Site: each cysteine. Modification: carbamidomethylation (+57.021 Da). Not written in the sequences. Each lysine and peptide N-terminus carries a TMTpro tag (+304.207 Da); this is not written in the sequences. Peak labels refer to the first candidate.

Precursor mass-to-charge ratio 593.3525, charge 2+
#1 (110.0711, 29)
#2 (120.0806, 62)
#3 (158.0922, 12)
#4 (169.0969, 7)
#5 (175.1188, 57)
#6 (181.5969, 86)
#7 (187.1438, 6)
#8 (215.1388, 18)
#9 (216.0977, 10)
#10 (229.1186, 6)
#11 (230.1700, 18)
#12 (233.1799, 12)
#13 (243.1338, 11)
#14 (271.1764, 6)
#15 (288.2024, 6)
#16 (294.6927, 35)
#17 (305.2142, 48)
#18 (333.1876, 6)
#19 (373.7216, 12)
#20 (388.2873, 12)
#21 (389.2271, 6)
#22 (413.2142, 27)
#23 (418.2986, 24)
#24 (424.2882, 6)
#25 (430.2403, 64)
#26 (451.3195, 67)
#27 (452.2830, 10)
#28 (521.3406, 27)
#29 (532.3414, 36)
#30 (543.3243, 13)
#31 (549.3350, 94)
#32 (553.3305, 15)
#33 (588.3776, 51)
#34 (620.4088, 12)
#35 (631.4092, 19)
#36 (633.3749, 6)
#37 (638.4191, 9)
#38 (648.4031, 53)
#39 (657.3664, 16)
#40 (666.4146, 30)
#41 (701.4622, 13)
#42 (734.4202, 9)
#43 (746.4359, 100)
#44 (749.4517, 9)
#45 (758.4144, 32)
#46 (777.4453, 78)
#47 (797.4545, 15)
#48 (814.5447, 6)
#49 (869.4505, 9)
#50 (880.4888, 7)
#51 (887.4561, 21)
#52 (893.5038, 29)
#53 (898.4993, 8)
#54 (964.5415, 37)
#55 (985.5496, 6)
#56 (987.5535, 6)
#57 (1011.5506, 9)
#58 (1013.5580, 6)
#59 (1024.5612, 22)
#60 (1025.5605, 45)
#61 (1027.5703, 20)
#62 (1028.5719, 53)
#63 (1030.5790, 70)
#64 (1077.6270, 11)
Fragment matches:
- 120.0806: immonium F
- 175.1188: y1
- 648.4031: b3-H2O
- 305.2142: intact tag
- 666.4146: b3
- 553.3305: b2
- 797.4545: b4
- 158.0922: y1-NH3
- 452.2830: b1
- 638.4191: a3
- 734.4202: y6
- 898.4993: b5
- 880.4888: b5-H2O
- 288.2024: y2
- 271.1764: y2-NH3
- 424.2882: a1
- 633.3749: y5
Rank 1: FTLMTLR
Estimated confidence: 0.99
Share of listed intensity explained: 22%
Backbone bonds with an ion: 6 of 6
Stretches of unproven order: none

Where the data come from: Species: Mus musculus. The protease used was trypsin. Acquired on Orbitrap Eclipse with HCD.